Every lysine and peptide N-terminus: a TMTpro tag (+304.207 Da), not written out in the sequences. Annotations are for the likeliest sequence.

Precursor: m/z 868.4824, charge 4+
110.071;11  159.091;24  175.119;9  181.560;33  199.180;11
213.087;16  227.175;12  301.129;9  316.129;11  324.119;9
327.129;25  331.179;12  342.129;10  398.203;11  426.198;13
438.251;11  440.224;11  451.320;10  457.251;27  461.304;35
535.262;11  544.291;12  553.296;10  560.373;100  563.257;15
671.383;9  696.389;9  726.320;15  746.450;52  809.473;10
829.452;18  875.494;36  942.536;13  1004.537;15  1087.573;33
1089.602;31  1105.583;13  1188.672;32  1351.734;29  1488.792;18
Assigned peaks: 175.119 -> y1 +R, 457.251 -> y4 +PNA, 671.383 -> y6 +TI, 829.452 -> y8 +SA, 942.536 -> y9 +L, 1089.602 -> y10 +F, 1188.672 -> y11 +V, 1351.734 -> y12 +Y, 1488.792 -> y13 +H, 461.304 -> b2 +GV, 560.373 -> b3 +V, 746.450 -> b4 +W, 875.494 -> b5 +E, 1004.537 -> b6 +E, 1105.583 -> b7 +T, 440.224 -> y4-NH3, 1087.573 -> b7-H2O, 199.180 -> internal II-CO, 213.087 -> internal PD, 227.175 -> internal II, 301.129 -> internal HY, 316.129 -> internal WE, 327.129 -> internal PDN, 426.198 -> internal PDNV, 563.257 -> internal PDNVH, 726.320 -> internal PDNVHY, 110.071 -> immonium H, 159.091 -> immonium W
Top hit: GVVWEETIILLPDNVHYVFLSATIPNAR [0.99]
Modified residues: only the fixed ones
Formula: C156[13C]7H253N37[15N]2O44
Precursor mass error: +2.0 ppm
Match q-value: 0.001
From protein: Exosome RNA helicase MTR4 (MTREX, P42285)
Species: Homo sapiens
Neutral mass: 3469.900 Da

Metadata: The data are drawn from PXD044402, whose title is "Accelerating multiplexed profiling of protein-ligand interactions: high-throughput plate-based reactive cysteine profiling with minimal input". The sample originates from Homo sapiens. Sample details: strain: HEK293T; material: cell lysate; extract: DBIA-labelled cysteine peptides, streptavidin enrichment. The protein sample was treated with trypsin for digestion. Mass spectrometer: Orbitrap Eclipse. Fragmentation method: HCD.